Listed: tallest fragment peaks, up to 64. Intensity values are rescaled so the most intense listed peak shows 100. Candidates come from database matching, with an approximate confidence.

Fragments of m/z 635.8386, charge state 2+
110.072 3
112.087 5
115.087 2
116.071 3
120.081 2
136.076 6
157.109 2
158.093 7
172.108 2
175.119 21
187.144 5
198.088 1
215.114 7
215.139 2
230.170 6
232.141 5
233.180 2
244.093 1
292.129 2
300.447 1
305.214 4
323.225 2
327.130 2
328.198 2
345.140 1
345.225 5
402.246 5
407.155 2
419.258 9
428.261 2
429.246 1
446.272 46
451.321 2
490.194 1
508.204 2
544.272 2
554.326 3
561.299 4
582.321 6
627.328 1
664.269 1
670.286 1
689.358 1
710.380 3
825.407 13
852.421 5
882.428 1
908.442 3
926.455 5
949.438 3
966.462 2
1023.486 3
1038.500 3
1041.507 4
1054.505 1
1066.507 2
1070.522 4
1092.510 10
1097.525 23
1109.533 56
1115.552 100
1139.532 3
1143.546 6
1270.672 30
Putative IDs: {"[TMTpro]-NYQDTIGR": "very high"}
Modifications: a TMTpro tag on the N-terminus
Precursor mass error: -0.9 ppm
Matched intensity: 43%
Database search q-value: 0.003
Protein: Vimentin (VIM, P08670)
Location: 357-364
Termini: one end was not made by the enzyme
Peaks accounted for:
110.072 3 ?
112.087 5 imm. R-NH3
115.087 2 ?
116.071 3 ?
120.081 2 ?
136.076 6 imm. Y
157.109 2 y1-H2O
158.093 7 y1-NH3
172.108 2 ?
175.119 21 y1
187.144 5 ?
198.088 1 ?
215.114 7 y2-NH3
215.139 2 ?
230.170 6 ?
232.141 5 y2
233.180 2 ?
244.093 1 ?
292.129 2 ?
300.447 1 ?
305.214 4 intact tag
323.225 2 ?
327.130 2 int(QDT-H2O)
328.198 2 y3-NH3
345.140 1 int(QDT)
345.225 5 y3
402.246 5 ?
407.155 2 int(YQD)
419.258 9 b1
428.261 2 y4-H2O
429.246 1 y4-NH3
446.272 46 y4
451.321 2 ?
490.194 1 ?
508.204 2 int(YQDT)
544.272 2 y5-NH3
554.326 3 a2
561.299 4 y5
582.321 6 b2
627.328 1 parent-NH3^2
664.269 1 ?
670.286 1 ?
689.358 1 y6
710.380 3 b3
825.407 13 b4
852.421 5 y7
882.428 1 ?
908.442 3 b5-H2O
926.455 5 b5
949.438 3 ?
966.462 2 ?
1023.486 3 ?
1038.500 3 ?
1041.507 4 ?
1054.505 1 ?
1066.507 2 ?
1070.522 4 ?
1092.510 10 ?
1097.525 23 ?
1109.533 56 ?
1115.552 100 ?
1139.532 3 ?
1143.546 6 ?
1270.672 30 parent

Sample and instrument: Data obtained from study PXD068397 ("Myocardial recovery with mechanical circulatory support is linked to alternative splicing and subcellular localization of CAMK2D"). Sample source (organism): Homo sapiens. Cleaved with trypsin. Instrument | Q Exactive HF-X. Where isotope peaks gave a fragment's charge, it was converted to its singly charged m/z.